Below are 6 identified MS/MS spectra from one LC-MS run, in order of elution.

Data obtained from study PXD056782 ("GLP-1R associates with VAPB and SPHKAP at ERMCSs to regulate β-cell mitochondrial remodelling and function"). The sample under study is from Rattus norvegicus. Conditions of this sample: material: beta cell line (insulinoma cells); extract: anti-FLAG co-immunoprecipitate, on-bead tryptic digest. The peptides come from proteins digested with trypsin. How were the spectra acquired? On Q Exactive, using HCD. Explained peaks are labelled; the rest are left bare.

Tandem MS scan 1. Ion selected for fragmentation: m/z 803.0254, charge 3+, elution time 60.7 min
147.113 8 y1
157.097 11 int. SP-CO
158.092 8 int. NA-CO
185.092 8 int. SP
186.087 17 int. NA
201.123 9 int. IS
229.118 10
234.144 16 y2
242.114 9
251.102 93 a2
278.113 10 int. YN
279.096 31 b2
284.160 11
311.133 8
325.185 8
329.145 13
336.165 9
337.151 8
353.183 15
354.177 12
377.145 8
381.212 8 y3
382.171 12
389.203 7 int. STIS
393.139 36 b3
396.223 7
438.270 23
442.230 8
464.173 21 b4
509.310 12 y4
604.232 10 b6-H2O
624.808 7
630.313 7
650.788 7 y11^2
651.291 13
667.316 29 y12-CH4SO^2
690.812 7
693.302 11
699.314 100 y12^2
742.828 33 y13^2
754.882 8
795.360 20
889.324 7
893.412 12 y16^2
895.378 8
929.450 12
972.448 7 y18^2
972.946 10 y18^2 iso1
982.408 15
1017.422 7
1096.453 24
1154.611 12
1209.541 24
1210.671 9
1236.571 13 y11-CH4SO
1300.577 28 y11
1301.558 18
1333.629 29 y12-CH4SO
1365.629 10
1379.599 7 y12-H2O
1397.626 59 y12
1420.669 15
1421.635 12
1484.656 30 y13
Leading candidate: DYNASASTISPPSSM[Oxidation]EEDKFSK
Reliability: very strong
Other possibilities: none
Precursor mass error: +0.4 ppm
Explained intensity: 62%
Bonds covered: 11 of 21
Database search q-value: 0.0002

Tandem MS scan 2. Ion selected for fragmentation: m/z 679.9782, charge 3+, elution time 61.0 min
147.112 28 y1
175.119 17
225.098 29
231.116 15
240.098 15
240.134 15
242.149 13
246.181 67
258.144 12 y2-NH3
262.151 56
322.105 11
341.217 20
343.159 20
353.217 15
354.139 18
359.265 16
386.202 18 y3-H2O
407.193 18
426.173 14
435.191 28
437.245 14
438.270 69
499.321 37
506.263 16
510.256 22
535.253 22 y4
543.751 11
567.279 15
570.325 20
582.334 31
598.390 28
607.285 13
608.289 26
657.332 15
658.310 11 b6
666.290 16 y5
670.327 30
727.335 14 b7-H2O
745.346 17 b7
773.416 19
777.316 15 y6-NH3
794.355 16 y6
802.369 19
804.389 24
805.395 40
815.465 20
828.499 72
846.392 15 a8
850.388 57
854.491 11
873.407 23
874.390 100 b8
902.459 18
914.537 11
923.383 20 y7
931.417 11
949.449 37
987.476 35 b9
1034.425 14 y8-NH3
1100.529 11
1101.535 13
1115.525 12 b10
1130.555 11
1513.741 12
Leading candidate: RLDGESSELQEQMMEQK
Reliability: very strong
Other possibilities: none
Precursor mass error: -0.8 ppm
Explained intensity: 24%
Bonds covered: 9 of 16
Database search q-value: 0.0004

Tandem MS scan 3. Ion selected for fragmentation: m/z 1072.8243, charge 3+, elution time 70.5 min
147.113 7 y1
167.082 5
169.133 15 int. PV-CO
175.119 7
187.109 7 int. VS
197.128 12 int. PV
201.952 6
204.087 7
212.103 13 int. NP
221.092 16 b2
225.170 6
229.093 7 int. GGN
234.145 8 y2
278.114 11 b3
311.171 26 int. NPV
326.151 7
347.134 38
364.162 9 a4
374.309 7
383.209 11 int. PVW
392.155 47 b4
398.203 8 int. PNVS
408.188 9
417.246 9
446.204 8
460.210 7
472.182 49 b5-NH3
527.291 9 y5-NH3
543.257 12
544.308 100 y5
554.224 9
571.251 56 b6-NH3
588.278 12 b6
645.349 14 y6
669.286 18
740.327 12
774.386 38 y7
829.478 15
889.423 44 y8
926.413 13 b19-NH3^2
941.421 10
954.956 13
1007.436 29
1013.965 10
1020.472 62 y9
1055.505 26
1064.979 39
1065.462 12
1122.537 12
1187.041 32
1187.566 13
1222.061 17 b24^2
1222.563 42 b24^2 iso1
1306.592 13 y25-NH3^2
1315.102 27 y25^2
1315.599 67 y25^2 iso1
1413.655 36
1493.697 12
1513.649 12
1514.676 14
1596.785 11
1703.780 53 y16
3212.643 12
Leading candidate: YGGNPVWASASTHNAPNGSSQIMDETPNVSK
Reliability: strong
Other possibilities: none
Precursor mass error: -2.1 ppm
Explained intensity: 63%
Bonds covered: 12 of 30
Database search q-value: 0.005

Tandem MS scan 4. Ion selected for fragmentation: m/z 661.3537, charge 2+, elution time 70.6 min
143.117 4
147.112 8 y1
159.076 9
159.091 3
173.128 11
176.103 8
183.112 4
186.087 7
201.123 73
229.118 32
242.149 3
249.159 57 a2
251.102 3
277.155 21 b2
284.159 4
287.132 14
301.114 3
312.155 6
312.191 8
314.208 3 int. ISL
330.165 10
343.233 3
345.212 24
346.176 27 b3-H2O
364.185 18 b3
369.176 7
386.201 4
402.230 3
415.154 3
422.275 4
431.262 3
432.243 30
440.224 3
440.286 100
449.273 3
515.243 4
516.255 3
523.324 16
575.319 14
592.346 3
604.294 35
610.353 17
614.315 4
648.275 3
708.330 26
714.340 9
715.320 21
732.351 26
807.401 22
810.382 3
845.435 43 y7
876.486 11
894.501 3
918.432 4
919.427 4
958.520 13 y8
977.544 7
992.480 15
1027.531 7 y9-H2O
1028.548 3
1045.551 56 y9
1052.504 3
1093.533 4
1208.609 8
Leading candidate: YISLDDLQQVK
Reliability: strong
Other possibilities: none
Precursor mass error: +0.2 ppm
Explained intensity: 28%
Bonds covered: 4 of 10
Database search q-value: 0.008

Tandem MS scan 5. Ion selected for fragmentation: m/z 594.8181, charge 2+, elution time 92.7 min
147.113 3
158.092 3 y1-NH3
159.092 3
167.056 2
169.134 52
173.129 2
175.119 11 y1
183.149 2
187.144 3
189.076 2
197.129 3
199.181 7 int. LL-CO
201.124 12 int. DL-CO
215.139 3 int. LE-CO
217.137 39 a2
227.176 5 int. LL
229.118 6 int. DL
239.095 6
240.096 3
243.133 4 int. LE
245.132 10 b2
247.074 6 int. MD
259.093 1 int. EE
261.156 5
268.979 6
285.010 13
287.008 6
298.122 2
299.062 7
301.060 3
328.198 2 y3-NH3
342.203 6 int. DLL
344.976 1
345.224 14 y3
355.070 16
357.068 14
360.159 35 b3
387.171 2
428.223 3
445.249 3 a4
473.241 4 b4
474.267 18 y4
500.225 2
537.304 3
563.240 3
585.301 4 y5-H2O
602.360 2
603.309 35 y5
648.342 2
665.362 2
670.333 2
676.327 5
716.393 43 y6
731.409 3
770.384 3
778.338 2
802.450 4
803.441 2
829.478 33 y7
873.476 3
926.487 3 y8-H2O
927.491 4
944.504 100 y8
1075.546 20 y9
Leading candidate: LMDLLEEGLR
Reliability: very strong
Other possibilities: none
Precursor mass error: -0.3 ppm
Explained intensity: 68%
Bonds covered: 8 of 9
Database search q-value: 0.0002

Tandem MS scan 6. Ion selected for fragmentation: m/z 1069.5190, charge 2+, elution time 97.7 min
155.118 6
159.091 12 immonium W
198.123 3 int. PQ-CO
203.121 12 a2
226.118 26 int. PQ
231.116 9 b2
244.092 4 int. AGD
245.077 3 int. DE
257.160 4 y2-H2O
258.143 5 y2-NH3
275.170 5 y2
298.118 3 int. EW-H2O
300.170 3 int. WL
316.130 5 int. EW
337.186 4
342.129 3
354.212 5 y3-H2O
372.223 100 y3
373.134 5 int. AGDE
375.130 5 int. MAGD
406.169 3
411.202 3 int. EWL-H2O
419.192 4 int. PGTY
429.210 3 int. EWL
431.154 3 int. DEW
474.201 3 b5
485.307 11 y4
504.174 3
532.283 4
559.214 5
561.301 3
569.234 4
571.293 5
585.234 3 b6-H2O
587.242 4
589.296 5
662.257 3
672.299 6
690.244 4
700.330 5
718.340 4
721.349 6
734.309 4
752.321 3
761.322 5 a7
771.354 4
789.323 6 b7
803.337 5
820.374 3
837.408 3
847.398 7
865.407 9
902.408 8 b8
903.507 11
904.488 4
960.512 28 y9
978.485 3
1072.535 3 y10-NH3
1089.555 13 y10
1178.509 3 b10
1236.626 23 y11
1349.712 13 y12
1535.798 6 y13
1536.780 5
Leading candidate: VMAGDEWLFEGPGTYIPQK
Reliability: very strong
Other possibilities: none
Precursor mass error: +2.1 ppm
Explained intensity: 71%
Bonds covered: 10 of 18
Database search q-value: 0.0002